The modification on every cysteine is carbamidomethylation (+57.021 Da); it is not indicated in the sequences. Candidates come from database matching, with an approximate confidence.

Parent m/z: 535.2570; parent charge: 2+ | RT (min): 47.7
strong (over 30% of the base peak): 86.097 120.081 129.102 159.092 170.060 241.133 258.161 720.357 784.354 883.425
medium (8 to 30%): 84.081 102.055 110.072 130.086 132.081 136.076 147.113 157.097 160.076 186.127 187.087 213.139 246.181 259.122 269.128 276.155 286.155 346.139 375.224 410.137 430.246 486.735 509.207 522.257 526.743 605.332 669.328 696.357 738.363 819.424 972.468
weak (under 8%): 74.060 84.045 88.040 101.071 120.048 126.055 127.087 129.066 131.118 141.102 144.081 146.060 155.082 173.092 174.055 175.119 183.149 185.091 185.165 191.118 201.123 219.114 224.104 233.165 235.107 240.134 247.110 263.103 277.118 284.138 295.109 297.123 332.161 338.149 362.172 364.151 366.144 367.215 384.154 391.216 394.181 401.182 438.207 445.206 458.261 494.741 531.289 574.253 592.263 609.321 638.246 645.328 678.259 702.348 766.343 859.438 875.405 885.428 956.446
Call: WVDFM(ox)VEK
Confidence: 99%
Modifications: oxidation on M5
Molecular formula: C50H72N10O14S
Mass error: +4.1 ppm
Matched intensity: 49%
Cleavages seen: 7 of 7
Organism: Sordaria macrospora
Precursor neutral mass: 1068.499 Da
Stretches of unproven order: none
Marked peaks: immonium E-H2O 84.045; immonium K-NH3 84.081; immonium D 88.040; immonium E 102.055; immonium F 120.081; y1-H2O 129.102; y1-NH3 130.086; y1 147.113; immonium W 159.092; a2 258.161; y2 276.155; b2 286.155; int(VDF) 362.172; y3 375.224; int(FM(ox)V) 394.181; b3 401.182; int(DFM(ox)) 410.137; y4-CH4SO 458.261; int(VDFM(ox)) 509.207; y4 522.257; precursor-NH3++ 526.743; y5-CH4SO 605.332; y5 669.328; y6-CH4SO 720.357; y6-H2O 766.343; y6 784.354; y7-CH4SO 819.424; y7 883.425

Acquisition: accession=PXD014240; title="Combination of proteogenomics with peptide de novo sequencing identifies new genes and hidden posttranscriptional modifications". The sample was sourced from Sordaria macrospora. Experimental condition: strain: R19027 (wild type); genotype: wild type; genome: PRJNA391581; material: mycelium; time: 7 days; medium: BMM liquid medium; method: trypsin digestion, pH 8. Enzyme: trypsin.